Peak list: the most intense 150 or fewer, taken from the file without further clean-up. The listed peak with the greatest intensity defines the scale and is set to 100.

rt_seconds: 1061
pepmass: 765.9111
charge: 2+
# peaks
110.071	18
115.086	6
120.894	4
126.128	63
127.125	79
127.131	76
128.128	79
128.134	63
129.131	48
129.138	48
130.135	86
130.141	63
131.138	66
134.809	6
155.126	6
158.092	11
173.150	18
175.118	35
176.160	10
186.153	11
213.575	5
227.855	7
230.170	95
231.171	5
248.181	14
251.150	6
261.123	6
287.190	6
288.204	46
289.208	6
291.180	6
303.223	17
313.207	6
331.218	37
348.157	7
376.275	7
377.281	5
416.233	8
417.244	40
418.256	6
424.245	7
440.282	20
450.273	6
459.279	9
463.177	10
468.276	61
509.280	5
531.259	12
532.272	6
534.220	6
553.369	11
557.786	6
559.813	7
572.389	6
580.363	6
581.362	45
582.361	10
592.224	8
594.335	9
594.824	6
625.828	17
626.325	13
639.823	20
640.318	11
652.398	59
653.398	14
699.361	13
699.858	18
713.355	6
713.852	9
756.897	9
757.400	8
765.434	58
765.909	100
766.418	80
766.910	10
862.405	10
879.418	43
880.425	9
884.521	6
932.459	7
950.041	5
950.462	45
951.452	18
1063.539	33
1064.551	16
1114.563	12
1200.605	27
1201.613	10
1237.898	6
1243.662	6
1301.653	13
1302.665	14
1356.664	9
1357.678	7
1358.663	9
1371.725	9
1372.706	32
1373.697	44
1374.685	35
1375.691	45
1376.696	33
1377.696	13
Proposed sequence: [TMT6plex]-THLAPYSDELR
Confidence: confident, 99%
Mods: a TMT 6/10/11-plex tag on the N-terminus; Monoisotopic mass: 1529.8041 Da; From protein: Apolipoprotein A-I (APOA1, P02647); Protein positions: 185-195; Taxon: Homo sapiens; Order taken from the database: P5-S7
Explained peaks: 110.071 [immonium H], 126.128 [tag reporter], 127.125 [tag reporter], 127.131 [tag reporter], 128.128 [tag reporter], 128.134 [tag reporter], 129.131 [tag reporter], 129.138 [tag reporter], 130.135 [tag reporter], 130.141 [tag reporter], 131.138 [tag reporter], 158.092 [y1-NH3], 175.118 [y1], 230.170 [cleaved tag], 231.171 [cleaved tag M+1], 251.150 [int HL], 261.123 [int PY], 288.204 [y2], 289.208 [y2 M+1], 303.223 [a1], 331.218 [b1], 348.157 [int PYS], 417.244 [y3], 440.282 [a2], 450.273 [b2-H2O], 468.276 [b2], 532.272 [y4], 553.369 [a3], 557.786 [b8²⁺], 581.362 [b3], 582.361 [b3 M+1], 592.224 [int PYSDE], 652.398 [b4], 653.398 [b4 M+1], 756.897 [parent-H2O²⁺], 757.400 [parent-H2O²⁺ M+1], 765.909 [parent²⁺], 862.405 [y7-NH3], 879.418 [y7], 880.425 [y7 M+1], 932.459 [y8-H2O], 950.462 [y8], 1063.539 [y9], 1064.551 [y9 M+1], 1114.563 [b8], 1200.605 [y10], 1201.613 [y10 M+1]

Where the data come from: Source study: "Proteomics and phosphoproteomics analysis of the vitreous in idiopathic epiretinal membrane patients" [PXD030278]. Organism(s): Homo sapiens. Conditions of this sample: material: vitreous humor. The proteins were cleaved with trypsin. The mass spectrometer used was Orbitrap Exploris 480, with HCD as the fragmentation method.